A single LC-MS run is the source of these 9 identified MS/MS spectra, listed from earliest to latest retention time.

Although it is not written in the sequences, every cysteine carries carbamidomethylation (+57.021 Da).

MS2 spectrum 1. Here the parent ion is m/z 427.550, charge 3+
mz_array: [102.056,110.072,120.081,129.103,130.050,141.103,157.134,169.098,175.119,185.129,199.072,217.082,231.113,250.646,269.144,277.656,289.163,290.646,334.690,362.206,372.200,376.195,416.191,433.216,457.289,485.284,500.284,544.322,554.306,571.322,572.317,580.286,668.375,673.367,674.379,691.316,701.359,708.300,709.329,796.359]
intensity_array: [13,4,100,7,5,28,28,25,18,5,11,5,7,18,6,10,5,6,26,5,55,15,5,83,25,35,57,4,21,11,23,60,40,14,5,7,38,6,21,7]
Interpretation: RTNLSEFGSNR
Confidence in the match: secure
Modifications: none
Calculated mass: 1279.6269 Da
Neutral mass: 1279.628 Da
What each peak is: {"y1": 175.119, "y2": 289.163, "y3": 376.195, "y4": 433.216, "y5": 580.286, "y5(2+)": 290.646, "y6": 709.329, "y7": 796.359, "b3": 372.200, "b4": 485.284, "b5": 572.317, "b6": 701.359, "y4-NH3": 416.191, "y6-H2O": 691.316, "b5-H2O": 554.306, "b5-H2O(2+)": 277.656, "a4": 457.289, "a5": 544.322, "a6": 673.367, "int SE-H2O": 199.072, "int SE": 217.082, "E immonium": 102.056, "F immonium": 120.081}

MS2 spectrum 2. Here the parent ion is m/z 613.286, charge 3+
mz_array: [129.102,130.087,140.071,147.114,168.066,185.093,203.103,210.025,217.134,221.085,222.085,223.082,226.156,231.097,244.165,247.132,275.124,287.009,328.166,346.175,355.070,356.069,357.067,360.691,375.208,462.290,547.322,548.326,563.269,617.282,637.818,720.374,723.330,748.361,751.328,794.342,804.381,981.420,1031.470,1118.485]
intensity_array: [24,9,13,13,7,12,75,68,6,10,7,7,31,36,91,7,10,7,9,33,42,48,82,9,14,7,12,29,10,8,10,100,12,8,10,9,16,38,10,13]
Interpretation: TENGYHAAHHPFTMPK
Confidence in the match: probable
Modifications: none
Calculated mass: 1836.8366 Da
Neutral mass: 1836.836 Da
What each peak is: {"y1": 147.114, "y2": 244.165, "y3": 375.208, "y6": 720.374, "y6(2+)": 360.691, "y14(2+)": 804.381, "b2": 231.097, "b9": 981.420, "b10": 1118.485, "y1-H2O": 129.102, "y1-NH3": 130.087, "y2-H2O": 226.156, "b13-H2O(2+)": 723.330, "a2": 203.103, "int HH-CO": 247.132, "int HH": 275.124, "int PFT-H2O": 328.166, "int PFT": 346.175}

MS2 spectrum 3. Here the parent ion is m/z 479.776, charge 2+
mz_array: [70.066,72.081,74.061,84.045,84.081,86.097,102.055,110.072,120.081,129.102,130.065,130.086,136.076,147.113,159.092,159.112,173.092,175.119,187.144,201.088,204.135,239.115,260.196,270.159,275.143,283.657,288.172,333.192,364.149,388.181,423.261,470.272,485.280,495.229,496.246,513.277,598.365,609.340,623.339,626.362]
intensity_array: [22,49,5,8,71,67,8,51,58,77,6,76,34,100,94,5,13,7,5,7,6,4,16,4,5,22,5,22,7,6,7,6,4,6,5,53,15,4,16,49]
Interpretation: RVQELWK
Confidence in the match: probable
Modifications: none
Calculated mass: 957.5396 Da
Neutral mass: 957.537 Da
What each peak is: {"y1": 147.113, "y2": 333.192, "b4": 513.277, "b5": 626.362, "y1-H2O": 129.102, "y1-NH3": 130.086, "b4-NH3": 496.246, "b5-NH3": 609.340, "a4": 485.280, "a5": 598.365, "V immonium": 72.081, "E-H2O immonium": 84.045, "K-NH3 immonium": 84.081, "L/I immonium": 86.097, "E immonium": 102.055, "W immonium": 159.092}

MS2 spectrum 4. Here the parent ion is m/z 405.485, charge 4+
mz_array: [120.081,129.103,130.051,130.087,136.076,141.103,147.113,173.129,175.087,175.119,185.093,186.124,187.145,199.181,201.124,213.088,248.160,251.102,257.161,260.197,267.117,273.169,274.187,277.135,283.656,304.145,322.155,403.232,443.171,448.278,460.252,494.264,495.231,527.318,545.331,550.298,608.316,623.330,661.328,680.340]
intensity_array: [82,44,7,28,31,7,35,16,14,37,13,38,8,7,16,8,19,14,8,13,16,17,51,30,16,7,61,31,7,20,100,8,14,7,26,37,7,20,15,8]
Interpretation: NVLIQKSYGAPSITK
Confidence in the match: probable
Modifications: none
Calculated mass: 1617.9090 Da
Neutral mass: 1617.911 Da
What each peak is: {"y1": 147.113, "y2": 248.160, "y4": 448.278, "y5": 545.331, "y5(2+)": 273.169, "y1-H2O": 129.103, "y1-NH3": 130.087, "y5-H2O": 527.318, "a2": 186.124, "Y immonium": 136.076}

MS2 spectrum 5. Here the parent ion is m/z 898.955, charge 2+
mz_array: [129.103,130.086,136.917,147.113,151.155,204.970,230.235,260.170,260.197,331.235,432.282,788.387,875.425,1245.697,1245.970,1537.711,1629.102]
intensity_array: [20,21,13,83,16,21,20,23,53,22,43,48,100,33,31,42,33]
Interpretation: TRDSSIQSPTYETALK
Confidence in the match: probable
Modifications: none
Calculated mass: 1795.8952 Da
Neutral mass: 1795.895 Da
What each peak is: {"y1": 147.113, "y2": 260.197, "y3": 331.235, "y4": 432.282, "b7": 788.387, "b8": 875.425, "b14": 1537.711, "y1-H2O": 129.103, "y1-NH3": 130.086}

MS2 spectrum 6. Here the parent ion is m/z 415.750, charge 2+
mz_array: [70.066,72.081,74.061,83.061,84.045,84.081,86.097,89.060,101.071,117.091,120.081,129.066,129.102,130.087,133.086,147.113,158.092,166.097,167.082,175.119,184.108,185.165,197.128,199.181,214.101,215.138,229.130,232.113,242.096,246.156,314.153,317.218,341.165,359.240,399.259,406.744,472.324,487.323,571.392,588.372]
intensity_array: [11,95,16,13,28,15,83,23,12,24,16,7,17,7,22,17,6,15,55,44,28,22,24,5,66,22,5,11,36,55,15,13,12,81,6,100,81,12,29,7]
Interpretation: QMVLLAR
Confidence in the match: secure
Modifications: none
Calculated mass: 829.4844 Da
Neutral mass: 829.485 Da
What each peak is: {"y1": 175.119, "y2": 246.156, "y3": 359.240, "y4": 472.324, "y5": 571.392, "y1-NH3": 158.092, "y2-NH3": 229.130, "b2-H2O": 242.096, "b3-H2O": 341.165, "a1": 101.071, "a2": 232.113, "precursor-H2O(2+)": 406.744, "V immonium": 72.081, "Q-NH3 immonium": 84.045, "L/I immonium": 86.097}

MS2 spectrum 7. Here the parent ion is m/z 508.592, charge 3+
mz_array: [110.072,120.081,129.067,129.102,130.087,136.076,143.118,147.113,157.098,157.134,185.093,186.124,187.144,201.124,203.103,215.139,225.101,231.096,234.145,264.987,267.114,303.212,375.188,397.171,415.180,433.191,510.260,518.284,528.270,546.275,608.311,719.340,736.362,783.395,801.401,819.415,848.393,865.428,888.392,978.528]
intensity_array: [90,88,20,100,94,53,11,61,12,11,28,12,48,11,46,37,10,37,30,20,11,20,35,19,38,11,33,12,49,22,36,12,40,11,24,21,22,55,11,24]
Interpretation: TETTLIEQNM[+15.9949]LSK
Confidence in the match: secure
Modifications: oxidation on M10
Calculated mass: 1522.7549 Da
Neutral mass: 1522.754 Da
What each peak is: {"y1": 147.113, "y2": 234.145, "y5": 608.311, "y6": 736.362, "b2": 231.096, "b4": 433.191, "b5": 546.275, "y1-H2O": 129.102, "y1-NH3": 130.087, "y6-NH3": 719.340, "b4-H2O": 415.180, "b5-H2O": 528.270, "a2": 203.103, "a5": 518.284}

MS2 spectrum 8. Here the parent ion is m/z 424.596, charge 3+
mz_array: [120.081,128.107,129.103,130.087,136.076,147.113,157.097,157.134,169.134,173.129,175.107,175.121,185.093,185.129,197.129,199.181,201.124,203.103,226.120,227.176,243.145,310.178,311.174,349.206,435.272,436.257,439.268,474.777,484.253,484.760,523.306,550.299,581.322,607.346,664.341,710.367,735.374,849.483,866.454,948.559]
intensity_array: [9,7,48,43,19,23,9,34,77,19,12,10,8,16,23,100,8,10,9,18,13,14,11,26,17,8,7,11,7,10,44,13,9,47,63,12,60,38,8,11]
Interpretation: LLPVNKPSLYK
Confidence in the match: secure
Modifications: none
Calculated mass: 1270.7649 Da
Neutral mass: 1270.766 Da
What each peak is: {"y1": 147.113, "y2": 310.178, "y5": 607.346, "y7": 849.483, "y8": 948.559, "y8(2+)": 474.777, "y9(2+)": 523.306, "y9(3+)": 349.206, "b2": 227.176, "y1-H2O": 129.103, "y1-NH3": 130.087, "a2": 199.181, "int PVN": 311.174, "int PVNK": 439.268, "Y immonium": 136.076}

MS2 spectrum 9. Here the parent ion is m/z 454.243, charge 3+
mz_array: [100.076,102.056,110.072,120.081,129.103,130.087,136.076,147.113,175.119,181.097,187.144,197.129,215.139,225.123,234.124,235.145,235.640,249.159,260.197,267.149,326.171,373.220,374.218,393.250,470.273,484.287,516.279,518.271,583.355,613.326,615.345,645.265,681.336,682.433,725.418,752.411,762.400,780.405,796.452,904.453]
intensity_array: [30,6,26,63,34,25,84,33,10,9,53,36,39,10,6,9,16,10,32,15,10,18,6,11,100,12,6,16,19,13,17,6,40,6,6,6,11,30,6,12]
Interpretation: ELTLYQTHDIK
Confidence in the match: probable
Modifications: none
Calculated mass: 1359.7034 Da
Neutral mass: 1359.707 Da
What each peak is: {"y1": 147.113, "y2": 260.197, "y5": 613.326, "y7": 904.453, "y1-H2O": 129.103, "y1-NH3": 130.087, "b2-H2O": 225.123, "b3-H2O": 326.171, "a1": 102.056, "a2": 215.139, "H immonium": 110.072, "Y immonium": 136.076}

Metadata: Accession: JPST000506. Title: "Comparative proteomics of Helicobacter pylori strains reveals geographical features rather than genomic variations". Recorded for this sample: organism: Helicobacter pylori. The proteins had been digested by trypsin.